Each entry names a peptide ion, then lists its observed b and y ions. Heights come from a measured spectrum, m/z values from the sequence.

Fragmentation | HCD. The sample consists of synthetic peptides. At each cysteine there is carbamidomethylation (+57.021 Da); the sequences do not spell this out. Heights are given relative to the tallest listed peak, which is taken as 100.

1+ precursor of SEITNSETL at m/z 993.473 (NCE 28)
217.082 82 b2+
233.150 20 y2+
330.166 71 b3+
431.214 100 b4+
545.257 63 b5+
563.267 18 y5+
632.289 65 b6+
664.315 35 y6+
761.331 27 b7+
777.399 9 y7+
862.379 21 b8+

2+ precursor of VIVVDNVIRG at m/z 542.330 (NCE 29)
213.160 95 b2+
232.140 6 y2+
312.228 26 b3+
337.185 1 y6++
345.224 7 y3+
386.719 1 y7++
411.297 2 b4+
436.253 6 y8++
444.293 3 y4+
492.795 2 y9++
504.814 1 b9++
526.324 1 b5+
558.336 18 y5+
640.366 1 b6+
673.363 44 y6+
739.435 1 b7+
772.431 57 y7+
871.500 100 y8+
984.584 4 y9+

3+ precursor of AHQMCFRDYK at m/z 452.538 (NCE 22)
147.113 5 y1+
209.103 27 b2+
310.176 58 y2+
337.162 4 b3+
364.690 1 y5++
444.705 1 y6++
466.205 1 b7++
468.202 1 b4+
510.225 6 y7++
523.718 100 b8++
574.255 29 y8++
605.250 5 b9++
628.233 1 b5+
642.784 2 y9++
728.373 1 y5+
888.403 1 y6+

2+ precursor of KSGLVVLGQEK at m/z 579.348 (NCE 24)
147.113 22 y1+
216.134 20 b2+
273.156 2 b3+
276.155 12 y2+
386.240 17 b4+
404.214 3 y3+
461.235 34 y4+
485.308 26 b5+
506.295 3 b10++
515.301 1 y10++
574.320 41 y5+
584.377 22 b6+
673.388 48 y6+
697.461 20 b7+
754.482 4 b8+
772.456 40 y7+
882.541 10 b9+
885.540 6 y8+
942.562 38 y9+
1011.583 20 b10+
1029.594 100 y10+

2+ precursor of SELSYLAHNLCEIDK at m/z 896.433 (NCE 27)
147.113 24 y1+
217.082 43 b2+
262.140 52 y2+
330.166 26 b3+
375.224 23 y3+
417.198 19 b4+
504.266 14 y4+
550.264 7 y9++
580.261 11 b5+
606.806 14 y10++
664.297 21 y5+
688.337 30 y11++
693.345 13 b6+
709.324 8 b12++
731.853 46 y12++
764.383 12 b7+
765.867 4 b13++
777.381 15 y6+
788.395 68 y13++
852.917 5 y14++
891.424 47 y7+
901.441 23 b8+
1015.484 14 b9+
1028.483 93 y8+
1099.520 100 y9+
1128.568 21 b10+
1212.604 59 y10+
1288.599 10 b11+
1375.667 19 y11+
1417.642 21 b12+
1462.699 21 y12+
1530.726 29 b13+
1575.784 5 y13+
1645.753 22 b14+

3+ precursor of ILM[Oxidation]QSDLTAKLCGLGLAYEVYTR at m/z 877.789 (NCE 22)
175.119 12 y1+
227.175 22 b2+
276.167 10 y2+
374.211 34 b3+
439.230 19 y3+
502.269 18 b4+
538.298 18 y4+
589.301 22 b5+
667.341 32 y5+
695.857 30 b12++
704.328 21 b6+
724.368 16 b13++
780.910 16 b14++
809.421 34 b15++
817.412 26 b7+
821.935 14 y14++
830.404 90 y6+
857.453 51 y15++
865.963 33 b16++
901.441 100 y7+
1014.525 23 y8+
1022.033 29 y18++
1065.549 42 y19++
1071.547 59 y9+
1129.578 52 y20++
1203.096 37 y21++
1241.652 17 y11+
1390.707 16 b12+

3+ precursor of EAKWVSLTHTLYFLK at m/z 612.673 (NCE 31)
147.113 100 y1+
201.087 8 b2+
260.197 47 y2+
329.182 10 b3+
407.265 30 y3+
461.263 71 y7++
511.787 36 y8++
515.261 23 b4+
526.780 8 b9++
570.329 42 y4+
577.304 17 b10++
611.845 83 y10++
614.330 13 b5+
633.846 15 b11++
661.379 93 y11++
683.413 41 y5+
701.362 21 b6+
715.377 29 b12++
754.419 90 y12++
784.460 100 y6+
788.912 13 b13++
814.446 8 b7+
818.466 27 y13++
845.454 8 b14++
915.493 15 b8+
921.519 49 y7+
1022.567 31 y8+
1135.651 10 y9+
1222.683 25 y10+
1321.751 6 y11+

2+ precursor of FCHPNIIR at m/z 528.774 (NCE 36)
175.119 13 y1+
288.203 2 y2+
306.695 4 y5++
308.106 4 b2+
328.634 1 b5++
375.224 10 y6++
401.287 2 y3+
445.165 8 b3+
455.240 3 y7++
515.330 6 y4+
612.383 100 y5+
656.261 1 b5+
749.442 22 y6+
769.345 1 b6+
909.472 3 y7+

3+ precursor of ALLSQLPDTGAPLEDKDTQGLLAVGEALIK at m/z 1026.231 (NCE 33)
147.113 11 y1+
185.128 83 b2+
260.197 21 y2+
298.213 68 b3+
373.281 18 y3+
385.245 27 b4+
444.318 31 y4+
513.303 61 b5+
573.361 6 y5+
626.387 37 b6+
630.382 51 y6+
723.440 1 b7+
729.451 22 y7+
778.456 3 y15++
800.488 26 y8+
835.970 3 y16++
882.954 1 b17++
900.491 3 y17++
913.572 15 y9+
996.536 4 b10+
1005.560 40 y19++
1026.018 3 b20++
1041.078 6 y20++
1067.573 2 b11+
1069.589 10 y21++
1082.560 2 b21++
1083.677 15 y11+
1120.113 21 y22++
1177.626 6 y23++
1226.152 100 y24++
1282.695 16 y25++
1312.783 9 y13+
1346.724 2 y26++
1390.240 5 y27++
1427.810 8 y14+
1446.782 1 y28++
1555.905 4 y15+
1670.932 4 y16+
1799.975 1 y17+

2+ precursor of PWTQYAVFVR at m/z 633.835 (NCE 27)
175.119 5 y1+
274.187 2 y2+
284.139 47 b2+
385.187 11 b3+
421.256 9 y3+
441.745 1 y7++
513.246 6 b4+
520.324 7 y4+
585.309 4 y9++
591.361 17 y5+
676.309 3 b5+
747.346 3 b6+
754.425 27 y6+
846.414 2 b7+
882.483 28 y7+
983.531 100 y8+
993.483 2 b8+
1092.551 1 b9+
1169.610 19 y9+

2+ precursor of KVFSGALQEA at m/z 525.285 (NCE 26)
219.098 27 y2+
228.171 7 b2+
295.668 2 b6++
347.156 15 y3+
352.211 20 b7++
375.239 17 b3+
416.240 19 b8++
460.240 6 y4+
462.271 7 b4+
480.761 21 b9++
519.293 6 b5+
531.277 1 y5+
588.299 2 y6+
590.330 81 b6+
675.331 2 y7+
703.414 96 b7+
822.399 3 y8+
831.472 100 b8+
960.515 12 b9+

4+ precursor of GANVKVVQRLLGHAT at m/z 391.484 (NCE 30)
120.066 40 y1+
129.066 60 b2+
191.103 40 y2+
243.109 23 b3+
328.162 11 y3+
342.177 11 b4+
384.230 7 y7++
385.183 22 y4+
407.919 21 y11+++
440.942 12 y12+++
448.259 35 y8++
478.956 43 y13+++
497.793 49 y9++
502.635 14 y14+++
547.327 66 y10++
569.341 18 b6+
589.872 8 b11++
611.375 100 y11++
660.909 11 y12++
994.579 14 y9+
1093.648 7 y10+

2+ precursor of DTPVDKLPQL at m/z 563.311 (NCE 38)
132.102 9 y1+
217.082 12 b2+
260.160 8 y2+
314.135 1 b3+
357.213 100 y3+
385.208 2 b7++
413.203 1 b4+
455.274 14 y8++
470.297 7 y4+
598.392 2 y5+
656.325 1 b6+
713.419 11 y6+
769.409 2 b7+
812.488 6 y7+
909.540 2 y8+